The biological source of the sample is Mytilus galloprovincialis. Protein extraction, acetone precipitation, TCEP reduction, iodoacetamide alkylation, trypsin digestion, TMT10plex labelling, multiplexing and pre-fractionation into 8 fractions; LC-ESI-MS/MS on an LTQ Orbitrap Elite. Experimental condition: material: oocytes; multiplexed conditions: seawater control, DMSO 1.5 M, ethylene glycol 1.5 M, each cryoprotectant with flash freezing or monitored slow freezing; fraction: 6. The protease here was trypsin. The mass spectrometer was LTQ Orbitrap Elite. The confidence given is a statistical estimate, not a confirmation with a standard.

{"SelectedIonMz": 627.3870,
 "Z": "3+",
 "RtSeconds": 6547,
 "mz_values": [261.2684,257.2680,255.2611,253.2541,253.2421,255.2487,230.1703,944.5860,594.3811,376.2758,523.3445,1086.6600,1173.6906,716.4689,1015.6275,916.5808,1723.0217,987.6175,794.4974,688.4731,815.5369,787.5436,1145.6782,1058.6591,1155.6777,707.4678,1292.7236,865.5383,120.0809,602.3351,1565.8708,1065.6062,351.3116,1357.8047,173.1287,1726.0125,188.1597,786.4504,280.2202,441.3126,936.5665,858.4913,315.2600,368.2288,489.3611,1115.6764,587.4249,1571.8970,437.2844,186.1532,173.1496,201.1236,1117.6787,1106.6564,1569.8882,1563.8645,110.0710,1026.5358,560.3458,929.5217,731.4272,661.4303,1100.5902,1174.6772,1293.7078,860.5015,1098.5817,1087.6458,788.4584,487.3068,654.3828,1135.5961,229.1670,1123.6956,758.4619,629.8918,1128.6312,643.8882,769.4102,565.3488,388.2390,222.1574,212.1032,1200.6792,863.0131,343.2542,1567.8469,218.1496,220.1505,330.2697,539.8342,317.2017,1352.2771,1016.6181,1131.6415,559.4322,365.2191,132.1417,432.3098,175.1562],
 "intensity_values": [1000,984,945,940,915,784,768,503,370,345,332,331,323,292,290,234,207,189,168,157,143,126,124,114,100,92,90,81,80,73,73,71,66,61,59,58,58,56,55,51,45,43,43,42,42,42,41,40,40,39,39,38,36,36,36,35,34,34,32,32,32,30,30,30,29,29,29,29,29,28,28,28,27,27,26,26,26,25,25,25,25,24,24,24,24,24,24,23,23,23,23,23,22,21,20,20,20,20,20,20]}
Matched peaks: 376.2758 = y1 | 523.3445 = y2 | 594.3811 = y3 | 707.4678 = y4 | 794.4974 = y5 | 865.5383 = y6 | 936.5665 = y7 | 1065.6062 = y8 | 1293.7078 = y10 | 587.4249 = b1 | 716.4689 = b2 | 815.5369 = b3 | 944.5860 = b4 | 1015.6275 = b5 | 1086.6600 = b6 | 1173.6906 = b7 | 643.8882 = b8++ | 1357.8047 = b9 | 1155.6777 = b7-H2O | 559.4322 = a1 | 688.4731 = a2 | 787.5436 = a3 | 916.5808 = a4 | 987.6175 = a5 | 1058.6591 = a6 | 120.0809 = immonium F | 230.1703 = whole tag
Top hit: (tmt)-K(tmt)EVEAASLAFK(tmt) - 99%
Mods: a TMT 6/10/11-plex tag on the N-terminus, a TMT 6/10/11-plex tag on K1 and a TMT 6/10/11-plex tag on K11
Molecular formula: C78[13C]12H149N16[15N]3O23
Mass error: +0.2 ppm
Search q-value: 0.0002
Observed mass: 1879.139 Da
Order taken from the database: none